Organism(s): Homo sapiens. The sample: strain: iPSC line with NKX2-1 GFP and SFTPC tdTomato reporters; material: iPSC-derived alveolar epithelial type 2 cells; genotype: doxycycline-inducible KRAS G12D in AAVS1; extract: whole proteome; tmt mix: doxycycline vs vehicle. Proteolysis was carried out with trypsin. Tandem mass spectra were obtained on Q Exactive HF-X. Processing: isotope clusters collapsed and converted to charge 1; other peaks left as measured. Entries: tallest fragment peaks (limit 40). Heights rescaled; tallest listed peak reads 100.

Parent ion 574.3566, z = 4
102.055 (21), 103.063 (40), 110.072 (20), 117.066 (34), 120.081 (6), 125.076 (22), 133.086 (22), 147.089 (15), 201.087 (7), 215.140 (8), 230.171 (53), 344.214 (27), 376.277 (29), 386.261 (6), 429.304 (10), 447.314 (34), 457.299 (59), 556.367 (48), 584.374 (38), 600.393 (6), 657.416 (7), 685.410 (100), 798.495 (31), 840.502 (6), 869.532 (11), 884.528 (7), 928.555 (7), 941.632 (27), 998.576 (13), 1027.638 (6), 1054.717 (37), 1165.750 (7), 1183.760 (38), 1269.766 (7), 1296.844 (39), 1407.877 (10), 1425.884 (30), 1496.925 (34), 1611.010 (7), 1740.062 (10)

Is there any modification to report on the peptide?
Yes, list a TMT 6/10/11-plex tag on the N-terminus, a TMT 6/10/11-plex tag on K11 and a TMT 6/10/11-plex tag on K14.

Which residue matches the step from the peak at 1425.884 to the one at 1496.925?
That is a gap of 71.041, so it matches alanine (A) (residue mass 71.037).

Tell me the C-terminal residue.
It is lysine (K).

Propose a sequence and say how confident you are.
1) (+229.16)-NLVELAELELK(+229.16)HAK(+229.16) | very strong, 99%

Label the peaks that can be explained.
b4 685.410, b2 457.299, whole tag 230.171, b3 556.367, y7 1296.844, y6 1183.760, y3 584.374, y5 1054.717, y2 447.314, y9 1496.925, b5 798.495, y8 1425.884, y1 376.277, y4 941.632, b1 344.214, imm. E 102.055, imm. H 110.072, b7 998.576, b6 869.532, a2 429.304, y8-H2O 1407.877, a4 657.416, int. AE 201.087, y6-H2O 1165.750, int. ELK(+229.16) 600.393

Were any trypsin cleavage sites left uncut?
Yes, 1; the enzyme did not cut after K11.